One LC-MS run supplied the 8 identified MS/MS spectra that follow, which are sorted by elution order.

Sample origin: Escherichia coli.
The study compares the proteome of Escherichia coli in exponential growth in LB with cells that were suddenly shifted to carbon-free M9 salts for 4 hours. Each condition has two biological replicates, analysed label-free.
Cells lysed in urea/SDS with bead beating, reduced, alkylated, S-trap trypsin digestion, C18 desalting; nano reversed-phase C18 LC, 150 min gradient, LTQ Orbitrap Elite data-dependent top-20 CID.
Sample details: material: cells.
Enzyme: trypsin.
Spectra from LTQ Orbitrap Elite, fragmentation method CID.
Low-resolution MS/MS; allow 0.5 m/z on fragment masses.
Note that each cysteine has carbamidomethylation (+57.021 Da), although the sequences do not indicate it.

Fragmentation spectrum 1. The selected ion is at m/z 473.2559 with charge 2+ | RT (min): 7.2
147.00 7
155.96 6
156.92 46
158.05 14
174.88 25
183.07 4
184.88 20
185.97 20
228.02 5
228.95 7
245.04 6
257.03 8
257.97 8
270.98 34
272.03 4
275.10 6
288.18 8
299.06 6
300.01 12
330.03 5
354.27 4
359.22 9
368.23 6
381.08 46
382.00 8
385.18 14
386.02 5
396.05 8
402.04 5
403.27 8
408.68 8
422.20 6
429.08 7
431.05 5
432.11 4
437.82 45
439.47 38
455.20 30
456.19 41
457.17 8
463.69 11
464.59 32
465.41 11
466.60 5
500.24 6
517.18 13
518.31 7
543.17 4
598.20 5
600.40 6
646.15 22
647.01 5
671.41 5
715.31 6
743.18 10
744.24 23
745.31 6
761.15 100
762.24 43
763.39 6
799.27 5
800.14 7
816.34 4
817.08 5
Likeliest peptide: AIDENKQK
Conf.: 0.99
Formula: C39H68N12O15 | Calculated mass: 944.4927 Da | Matched intensity: 51%
Assigned peaks:
147.00 7 y1
155.96 6 ?
156.92 46 a2
158.05 14 ?
174.88 25 ?
183.07 4 ?
184.88 20 b2
185.97 20 ?
228.02 5 ?
228.95 7 ?
245.04 6 ?
257.03 8 y2-18
257.97 8 y2-17
270.98 34 ?
272.03 4 ?
275.10 6 y2
288.18 8 ?
299.06 6 ?
300.01 12 b3
330.03 5 ?
354.27 4 ?
359.22 9 ?
368.23 6 ?
381.08 46 y6(2+)
382.00 8 ?
385.18 14 y3-18
386.02 5 ?
396.05 8 ?
402.04 5 ?
403.27 8 y3
408.68 8 ?
422.20 6 ?
429.08 7 b4
431.05 5 ?
432.11 4 ?
437.82 45 y7(2+)
439.47 38 ?
455.20 30 ?
456.19 41 ?
457.17 8 ?
463.69 11 ?
464.59 32 ?
465.41 11 ?
466.60 5 ?
500.24 6 ?
517.18 13 y4
518.31 7 ?
543.17 4 b5
598.20 5 ?
600.40 6 ?
646.15 22 y5
647.01 5 y5 13C
671.41 5 ?
715.31 6 ?
743.18 10 y6-18
744.24 23 y6-17
745.31 6 y6-17 13C
761.15 100 y6
762.24 43 y6 13C
763.39 6 ?
799.27 5 b7
800.14 7 ?
816.34 4 ?
817.08 5 ?

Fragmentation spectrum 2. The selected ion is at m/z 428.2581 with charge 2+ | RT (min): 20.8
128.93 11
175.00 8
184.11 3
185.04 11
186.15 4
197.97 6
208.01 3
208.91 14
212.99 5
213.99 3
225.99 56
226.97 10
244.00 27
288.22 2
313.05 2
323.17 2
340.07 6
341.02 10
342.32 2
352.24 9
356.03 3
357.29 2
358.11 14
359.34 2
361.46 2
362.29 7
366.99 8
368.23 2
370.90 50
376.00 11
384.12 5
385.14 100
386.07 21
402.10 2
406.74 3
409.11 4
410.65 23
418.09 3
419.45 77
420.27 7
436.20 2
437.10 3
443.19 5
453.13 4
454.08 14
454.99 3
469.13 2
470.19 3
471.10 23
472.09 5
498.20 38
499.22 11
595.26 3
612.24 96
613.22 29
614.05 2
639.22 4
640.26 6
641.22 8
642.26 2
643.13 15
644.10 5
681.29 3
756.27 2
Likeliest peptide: DKNIPIR
Conf.: 0.99
Formula: C37H66N12O11 | Calculated mass: 854.4974 Da | Matched intensity: 73%
Assigned peaks:
128.93 11 ?
175.00 8 y1
184.11 3 ?
185.04 11 ?
186.15 4 ?
197.97 6 ?
208.01 3 ?
208.91 14 ?
212.99 5 ?
213.99 3 ?
225.99 56 b2-18
226.97 10 ?
244.00 27 b2
288.22 2 ?
313.05 2 ?
323.17 2 ?
340.07 6 b3-18
341.02 10 b3-17
342.32 2 ?
352.24 9 ?
356.03 3 ?
357.29 2 ?
358.11 14 b3
359.34 2 ?
361.46 2 ?
362.29 7 ?
366.99 8 ?
368.23 2 ?
370.90 50 y6(2+)
376.00 11 ?
384.12 5 ?
385.14 100 y3
386.07 21 y3 13C
402.10 2 ?
406.74 3 ?
409.11 4 ?
410.65 23 ?
418.09 3 ?
419.45 77 parent-18(2+)
420.27 7 ?
436.20 2 ?
437.10 3 ?
443.19 5 a4
453.13 4 b4-18
454.08 14 b4-17
454.99 3 b4-17 13C
469.13 2 ?
470.19 3 ?
471.10 23 b4
472.09 5 b4 13C
498.20 38 y4
499.22 11 y4 13C
595.26 3 y5-17
612.24 96 y5
613.22 29 y5 13C
614.05 2 ?
639.22 4 ?
640.26 6 ?
641.22 8 ?
642.26 2 ?
643.13 15 ?
644.10 5 ?
681.29 3 b6
756.27 2 ?

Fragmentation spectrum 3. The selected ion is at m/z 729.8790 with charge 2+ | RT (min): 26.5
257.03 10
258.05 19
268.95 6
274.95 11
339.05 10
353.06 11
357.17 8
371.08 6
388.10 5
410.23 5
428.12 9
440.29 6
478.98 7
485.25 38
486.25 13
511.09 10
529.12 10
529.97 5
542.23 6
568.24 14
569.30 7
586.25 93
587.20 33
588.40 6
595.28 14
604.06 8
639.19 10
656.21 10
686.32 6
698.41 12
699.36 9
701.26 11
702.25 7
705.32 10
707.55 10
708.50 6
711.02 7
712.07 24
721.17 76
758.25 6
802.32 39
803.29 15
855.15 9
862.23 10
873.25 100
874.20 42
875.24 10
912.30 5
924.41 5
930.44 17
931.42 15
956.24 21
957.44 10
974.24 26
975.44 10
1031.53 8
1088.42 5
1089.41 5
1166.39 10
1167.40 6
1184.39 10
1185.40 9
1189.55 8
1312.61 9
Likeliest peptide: [-17.0265]-QSATGTKTDTPIQK
Conf.: 0.99
Formula: C61H103N17O24 | Calculated mass: 1457.7362 Da | Matched intensity: 74%
Assigned peaks:
257.03 10 y2-18
258.05 19 y2-17
268.95 6 ?
274.95 11 y2
339.05 10 ?
353.06 11 b4-18
357.17 8 ?
371.08 6 ?
388.10 5 y3
410.23 5 ?
428.12 9 b5
440.29 6 ?
478.98 7 ?
485.25 38 y4
486.25 13 y4 13C
511.09 10 b6-18
529.12 10 b6
529.97 5 ?
542.23 6 ?
568.24 14 y5-18
569.30 7 ?
586.25 93 y5
587.20 33 y5 13C
588.40 6 ?
595.28 14 y11(2+)
604.06 8 ?
639.19 10 b7-18
656.21 10 ?
686.32 6 ?
698.41 12 ?
699.36 9 ?
701.26 11 y6
702.25 7 ?
705.32 10 ?
707.55 10 ?
708.50 6 ?
711.02 7 ?
712.07 24 ?
721.17 76 parent-18(2+)
758.25 6 b8
802.32 39 y7
803.29 15 y7 13C
855.15 9 ?
862.23 10 ?
873.25 100 b9
874.20 42 b9 13C
875.24 10 ?
912.30 5 y8-18
924.41 5 ?
930.44 17 y8
931.42 15 ?
956.24 21 b10-18
957.44 10 b10-18 13C
974.24 26 b10
975.44 10 ?
1031.53 8 y9
1088.42 5 y10
1089.41 5 ?
1166.39 10 b12-18
1167.40 6 ?
1184.39 10 b12
1185.40 9 b12 13C
1189.55 8 y11
1312.61 9 b13

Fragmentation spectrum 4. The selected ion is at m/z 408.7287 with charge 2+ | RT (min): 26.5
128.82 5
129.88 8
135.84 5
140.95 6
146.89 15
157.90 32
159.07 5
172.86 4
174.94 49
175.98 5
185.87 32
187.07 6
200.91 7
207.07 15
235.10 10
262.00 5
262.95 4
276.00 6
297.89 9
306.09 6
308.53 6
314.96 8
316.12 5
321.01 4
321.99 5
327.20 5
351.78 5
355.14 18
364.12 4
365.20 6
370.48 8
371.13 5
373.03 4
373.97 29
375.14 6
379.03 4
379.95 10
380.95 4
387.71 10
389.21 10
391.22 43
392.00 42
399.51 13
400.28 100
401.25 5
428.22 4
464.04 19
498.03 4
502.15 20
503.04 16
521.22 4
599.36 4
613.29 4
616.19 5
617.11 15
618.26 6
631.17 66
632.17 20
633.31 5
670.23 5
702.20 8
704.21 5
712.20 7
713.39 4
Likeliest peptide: NAELIEK
Conf.: 0.99
Formula: C35H61N9O13 | Calculated mass: 815.4389 Da | Matched intensity: 32%
Assigned peaks:
128.82 5 ?
129.88 8 y1-17
135.84 5 ?
140.95 6 ?
146.89 15 y1
157.90 32 a2
159.07 5 ?
172.86 4 ?
174.94 49 ?
175.98 5 ?
185.87 32 b2
187.07 6 ?
200.91 7 ?
207.07 15 ?
235.10 10 ?
262.00 5 ?
262.95 4 ?
276.00 6 y2
297.89 9 b3-17
306.09 6 ?
308.53 6 ?
314.96 8 b3
316.12 5 ?
321.01 4 ?
321.99 5 ?
327.20 5 ?
351.78 5 ?
355.14 18 ?
364.12 4 ?
365.20 6 ?
370.48 8 ?
371.13 5 y3-18
373.03 4 ?
373.97 29 ?
375.14 6 ?
379.03 4 ?
379.95 10 ?
380.95 4 ?
387.71 10 ?
389.21 10 y3
391.22 43 ?
392.00 42 ?
399.51 13 parent-18(2+)
400.28 100 ?
401.25 5 ?
428.22 4 ?
464.04 19 ?
498.03 4 ?
502.15 20 y4
503.04 16 ?
521.22 4 ?
599.36 4 ?
613.29 4 ?
616.19 5 ?
617.11 15 ?
618.26 6 ?
631.17 66 y5
632.17 20 y5 13C
633.31 5 ?
670.23 5 b6
702.20 8 y6
704.21 5 ?
712.20 7 ?
713.39 4 ?

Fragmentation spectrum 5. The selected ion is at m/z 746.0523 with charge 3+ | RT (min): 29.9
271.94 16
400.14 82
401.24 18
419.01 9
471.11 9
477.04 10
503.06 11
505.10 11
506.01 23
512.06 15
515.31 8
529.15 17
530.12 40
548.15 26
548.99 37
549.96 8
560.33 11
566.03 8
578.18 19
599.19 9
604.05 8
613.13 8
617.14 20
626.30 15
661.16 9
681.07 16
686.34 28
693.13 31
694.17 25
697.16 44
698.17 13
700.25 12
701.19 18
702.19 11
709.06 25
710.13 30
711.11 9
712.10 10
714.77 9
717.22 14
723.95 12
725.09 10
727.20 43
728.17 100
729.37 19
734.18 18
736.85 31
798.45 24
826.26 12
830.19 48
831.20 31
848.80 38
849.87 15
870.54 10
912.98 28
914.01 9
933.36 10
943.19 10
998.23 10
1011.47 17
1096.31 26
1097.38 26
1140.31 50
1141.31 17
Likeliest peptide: KLEQQQANAEPEQQVDPRK
Conf.: 0.99
Formula: C93H154N30O34 | Calculated mass: 2235.1244 Da | Matched intensity: 22%
Assigned peaks:
271.94 16 ?
400.14 82 y3
401.24 18 y3 13C
419.01 9 ?
471.11 9 ?
477.04 10 ?
503.06 11 ?
505.10 11 ?
506.01 23 b9(2+)
512.06 15 ?
515.31 8 ?
529.15 17 ?
530.12 40 ?
548.15 26 ?
548.99 37 y9(2+)
549.96 8 ?
560.33 11 ?
566.03 8 ?
578.18 19 ?
599.19 9 ?
604.05 8 ?
613.13 8 y10(2+)
617.14 20 ?
626.30 15 ?
661.16 9 ?
681.07 16 ?
686.34 28 ?
693.13 31 ?
694.17 25 ?
697.16 44 ?
698.17 13 ?
700.25 12 ?
701.19 18 ?
702.19 11 ?
709.06 25 ?
710.13 30 ?
711.11 9 ?
712.10 10 ?
714.77 9 ?
717.22 14 ?
723.95 12 ?
725.09 10 ?
727.20 43 ?
728.17 100 ?
729.37 19 ?
734.18 18 ?
736.85 31 ?
798.45 24 ?
826.26 12 b7
830.19 48 ?
831.20 31 ?
848.80 38 ?
849.87 15 ?
870.54 10 ?
912.98 28 ?
914.01 9 ?
933.36 10 y16(2+)
943.19 10 ?
998.23 10 ?
1011.47 17 b9
1096.31 26 y9
1097.38 26 ?
1140.31 50 b10
1141.31 17 b10 13C

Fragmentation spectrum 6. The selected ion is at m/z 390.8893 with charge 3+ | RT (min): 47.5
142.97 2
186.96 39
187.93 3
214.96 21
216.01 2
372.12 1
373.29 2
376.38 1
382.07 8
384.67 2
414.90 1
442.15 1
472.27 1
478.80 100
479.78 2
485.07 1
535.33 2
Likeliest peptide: TLGADALEPKR
Conf.: 0.90
Formula: C50H87N15O17 | Calculated mass: 1169.6404 Da | Matched intensity: 90%
Assigned peaks:
142.97 2 ?
186.96 39 a2
187.93 3 ?
214.96 21 b2 or y5(3+)
216.01 2 ?
372.12 1 ?
373.29 2 ?
376.38 1 ?
382.07 8 y3-18
384.67 2 ?
414.90 1 ?
442.15 1 ?
472.27 1 ?
478.80 100 y9(2+)
479.78 2 ?
485.07 1 ?
535.33 2 y10(2+)

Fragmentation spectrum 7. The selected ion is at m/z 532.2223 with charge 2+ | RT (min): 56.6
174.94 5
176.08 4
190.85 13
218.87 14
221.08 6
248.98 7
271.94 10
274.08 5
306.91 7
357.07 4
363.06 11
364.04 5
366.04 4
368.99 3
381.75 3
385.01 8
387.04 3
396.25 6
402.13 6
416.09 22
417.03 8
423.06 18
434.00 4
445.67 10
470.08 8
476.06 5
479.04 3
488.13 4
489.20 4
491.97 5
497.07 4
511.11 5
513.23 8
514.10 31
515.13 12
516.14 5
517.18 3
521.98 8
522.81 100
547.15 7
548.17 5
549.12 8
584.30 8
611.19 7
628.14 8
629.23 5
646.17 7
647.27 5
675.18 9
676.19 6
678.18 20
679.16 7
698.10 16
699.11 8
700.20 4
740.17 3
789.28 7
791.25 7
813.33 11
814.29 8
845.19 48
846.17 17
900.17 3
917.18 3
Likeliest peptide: SMFNNYCK
Conf.: 0.99
Formula: C45H66N12O14S2 | Calculated mass: 1062.4263 Da | Matched intensity: 42%
Assigned peaks:
174.94 5 ?
176.08 4 ?
190.85 13 a2
218.87 14 b2
221.08 6 ?
248.98 7 ?
271.94 10 ?
274.08 5 ?
306.91 7 y2
357.07 4 ?
363.06 11 ?
364.04 5 ?
366.04 4 b3
368.99 3 ?
381.75 3 ?
385.01 8 ?
387.04 3 ?
396.25 6 ?
402.13 6 ?
416.09 22 ?
417.03 8 ?
423.06 18 y6(2+)
434.00 4 ?
445.67 10 ?
470.08 8 y3
476.06 5 ?
479.04 3 ?
488.13 4 ?
489.20 4 ?
491.97 5 ?
497.07 4 ?
511.11 5 ?
513.23 8 ?
514.10 31 ?
515.13 12 ?
516.14 5 ?
517.18 3 ?
521.98 8 ?
522.81 100 parent-18(2+)
547.15 7 ?
548.17 5 ?
549.12 8 ?
584.30 8 ?
611.19 7 ?
628.14 8 ?
629.23 5 ?
646.17 7 ?
647.27 5 ?
675.18 9 ?
676.19 6 ?
678.18 20 ?
679.16 7 ?
698.10 16 y5
699.11 8 y5 13C
700.20 4 ?
740.17 3 b6-17
789.28 7 ?
791.25 7 ?
813.33 11 ?
814.29 8 ?
845.19 48 y6
846.17 17 y6 13C
900.17 3 b7-17
917.18 3 b7

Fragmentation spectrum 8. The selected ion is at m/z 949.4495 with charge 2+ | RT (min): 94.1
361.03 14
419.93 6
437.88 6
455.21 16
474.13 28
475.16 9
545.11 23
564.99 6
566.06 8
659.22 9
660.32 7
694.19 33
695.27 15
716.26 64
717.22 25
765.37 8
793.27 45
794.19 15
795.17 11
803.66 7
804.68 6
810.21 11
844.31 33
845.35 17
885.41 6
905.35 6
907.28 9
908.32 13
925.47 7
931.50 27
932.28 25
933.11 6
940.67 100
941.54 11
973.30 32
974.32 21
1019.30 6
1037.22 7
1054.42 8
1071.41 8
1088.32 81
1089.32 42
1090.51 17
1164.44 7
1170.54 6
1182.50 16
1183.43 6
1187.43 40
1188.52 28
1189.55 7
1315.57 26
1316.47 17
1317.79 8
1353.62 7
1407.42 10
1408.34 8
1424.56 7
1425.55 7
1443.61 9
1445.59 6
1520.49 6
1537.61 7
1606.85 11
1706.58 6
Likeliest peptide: QYYQQVDEQGNALWR
Conf.: 0.99
Formula: C84H120N24O27 | Calculated mass: 1896.8755 Da | Matched intensity: 83%
Assigned peaks:
361.03 14 y2
419.93 6 ?
437.88 6 b3-17
455.21 16 b3
474.13 28 y3
475.16 9 y3 13C
545.11 23 y4
564.99 6 b4-18
566.06 8 b4-17
659.22 9 y5
660.32 7 ?
694.19 33 b5-17
695.27 15 b5-17 13C
716.26 64 y6
717.22 25 y6 13C
765.37 8 ?
793.27 45 b6-17
794.19 15 b6-17 13C
795.17 11 ?
803.66 7 y13(2+)
804.68 6 ?
810.21 11 b6
844.31 33 y7
845.35 17 y7 13C
885.41 6 y14(2+)
905.35 6 ?
907.28 9 b7-18
908.32 13 b7-17
925.47 7 ?
931.50 27 ?
932.28 25 ?
933.11 6 ?
940.67 100 parent-18(2+)
941.54 11 ?
973.30 32 y8
974.32 21 y8 13C
1019.30 6 ?
1037.22 7 b8-17
1054.42 8 b8
1071.41 8 y9-17
1088.32 81 y9
1089.32 42 y9 13C
1090.51 17 ?
1164.44 7 b9-18
1170.54 6 y10-17
1182.50 16 b9
1183.43 6 b9 13C
1187.43 40 y10
1188.52 28 y10 13C
1189.55 7 ?
1315.57 26 y11
1316.47 17 y11 13C
1317.79 8 ?
1353.62 7 b11
1407.42 10 b12-17
1408.34 8 b12-17 13C
1424.56 7 b12
1425.55 7 ?
1443.61 9 y12
1445.59 6 ?
1520.49 6 b13-17
1537.61 7 b13
1606.85 11 ?
1706.58 6 b14-17